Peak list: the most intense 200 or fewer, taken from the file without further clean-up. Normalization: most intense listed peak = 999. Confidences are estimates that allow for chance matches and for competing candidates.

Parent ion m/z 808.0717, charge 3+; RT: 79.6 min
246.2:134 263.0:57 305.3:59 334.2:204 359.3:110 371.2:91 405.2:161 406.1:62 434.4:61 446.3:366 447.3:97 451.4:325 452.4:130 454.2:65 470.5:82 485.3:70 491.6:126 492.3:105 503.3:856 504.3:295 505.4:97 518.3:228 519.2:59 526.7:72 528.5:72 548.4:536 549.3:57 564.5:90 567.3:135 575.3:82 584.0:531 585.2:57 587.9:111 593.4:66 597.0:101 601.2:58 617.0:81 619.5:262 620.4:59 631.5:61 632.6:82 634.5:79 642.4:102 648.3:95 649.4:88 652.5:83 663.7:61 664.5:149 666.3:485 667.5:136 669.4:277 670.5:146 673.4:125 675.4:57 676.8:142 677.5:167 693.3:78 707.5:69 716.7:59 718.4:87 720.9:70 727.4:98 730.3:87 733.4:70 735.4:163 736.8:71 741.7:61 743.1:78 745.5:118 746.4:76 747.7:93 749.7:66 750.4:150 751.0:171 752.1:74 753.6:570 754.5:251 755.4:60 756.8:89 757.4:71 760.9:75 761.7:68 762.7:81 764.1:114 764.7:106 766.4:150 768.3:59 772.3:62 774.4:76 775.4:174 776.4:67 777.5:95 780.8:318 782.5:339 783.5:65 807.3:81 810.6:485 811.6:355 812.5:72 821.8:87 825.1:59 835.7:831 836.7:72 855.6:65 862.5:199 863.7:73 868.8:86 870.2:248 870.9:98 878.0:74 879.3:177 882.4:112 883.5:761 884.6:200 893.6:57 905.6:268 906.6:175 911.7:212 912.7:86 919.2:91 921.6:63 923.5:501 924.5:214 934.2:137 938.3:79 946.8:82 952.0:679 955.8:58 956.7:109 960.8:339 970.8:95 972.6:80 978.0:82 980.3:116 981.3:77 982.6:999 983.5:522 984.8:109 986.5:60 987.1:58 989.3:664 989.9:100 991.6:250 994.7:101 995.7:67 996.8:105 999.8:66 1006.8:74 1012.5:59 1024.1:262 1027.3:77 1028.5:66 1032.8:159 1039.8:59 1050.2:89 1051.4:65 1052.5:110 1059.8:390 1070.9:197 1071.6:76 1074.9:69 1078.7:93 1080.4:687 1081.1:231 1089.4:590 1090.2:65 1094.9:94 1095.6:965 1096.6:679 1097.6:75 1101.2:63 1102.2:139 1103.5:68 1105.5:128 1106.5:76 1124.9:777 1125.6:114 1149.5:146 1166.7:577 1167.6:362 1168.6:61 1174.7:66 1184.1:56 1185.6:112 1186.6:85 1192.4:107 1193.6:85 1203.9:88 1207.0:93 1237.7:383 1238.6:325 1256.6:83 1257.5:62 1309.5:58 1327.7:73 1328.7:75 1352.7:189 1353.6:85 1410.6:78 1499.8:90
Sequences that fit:
1. [+304.2054]-FDC[+57.0215]GVVIAADM[+15.9949]LGSYGSLAR - 99%
Calculated mass: 2421.1975 Da
Error: -1.8 ppm
Intensity explained: 47%
Bond coverage: 17 of 19
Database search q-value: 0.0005
Neutral mass: 2421.193 Da
Order not fixed by the main ion series: F1-D2, G4-V5
Assignments: y2+ 246.2, y3+ 359.3, y4+ 446.3, y5+ 503.3, y6+ 666.3, y7+ 753.6, y8+ 810.6, y9+ 923.5, y11+ 1185.6, y11++ 593.4, y12+ 1256.6, y13+ 1327.7, y13++ 664.5, y14++ 720.9, b2+ 567.3, b3+ 727.4, b5+ 883.5, b6+ 982.6, b7+ 1095.6, b8+ 1166.7, b9+ 1237.7, b10+ 1352.7, b11+ 1499.8, b11++ 750.4, b13++ 835.7, b15++ 960.8, b16++ 989.3, b17++ 1032.8, b18++ 1089.4, b19++ 1124.9, y5-H2O+ 485.3, y6-H2O+ 648.3, y7-H2O+ 735.4, y9-H2O+ 905.6, y4+ 13C 447.3, y5+ 13C 504.3, y6+ 13C 667.5, y7+ 13C 754.5, b5+ 13C 884.6, y9-H2O+ 13C 906.6, y9+ 13C 924.5, b6+ 13C 983.5, b7+ 13C 1096.6, b8+ 13C 1167.6, y11+ 13C 1186.6, b9+ 13C 1238.6, y12+ 13C 1257.5, y13+ 13C 1328.7, b10+ 13C 1353.6

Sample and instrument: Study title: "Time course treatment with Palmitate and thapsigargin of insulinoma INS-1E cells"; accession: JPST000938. Organism of origin: Rattus rattus. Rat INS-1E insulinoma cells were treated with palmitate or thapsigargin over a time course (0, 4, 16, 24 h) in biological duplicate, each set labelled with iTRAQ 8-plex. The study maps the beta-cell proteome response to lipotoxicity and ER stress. The proteins underwent trypsin digestion. Fragmentation was carried out by CID, with LTQ Orbitrap Velos as the instrument. Fragments were measured at unit resolution, so match them within 0.5 m/z.